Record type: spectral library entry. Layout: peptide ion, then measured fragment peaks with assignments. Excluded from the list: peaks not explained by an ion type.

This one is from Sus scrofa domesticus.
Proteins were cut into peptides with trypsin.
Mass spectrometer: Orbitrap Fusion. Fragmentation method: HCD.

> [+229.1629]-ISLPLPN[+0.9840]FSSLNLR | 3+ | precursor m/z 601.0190
120.080	20	imm F
158.092	4	y1-NH3
173.128	3	int. SL-CO
175.118	14	y1
185.091	15	int. PN[+0.9840]-CO
200.139	3	int. LN-CO
201.123	3	int. SL
213.086	30	int. PN[+0.9840]
228.134	3	int. LN
230.170	26	whole tag
235.107	4	int. FS
271.176	4	y2-NH3
288.202	6	y2
315.259	7	a1
343.254	13	b1
360.154	5	int. PN[+0.9840]F
385.219	3	y3-NH3
402.245	5	y3
412.275	6	b2-H2O
430.286	40	b2
515.330	7	y4
515.375	22	a3
525.358	14	b3-H2O
543.370	100	b3
640.422	10	b4
689.393	27	y6
725.511	14	a5
753.506	24	b5
836.461	34	y7
951.488	27	y8
965.583	4	b7
1031.522	4	y9-NH3
1048.539	25	y9
Probability correct: 0.99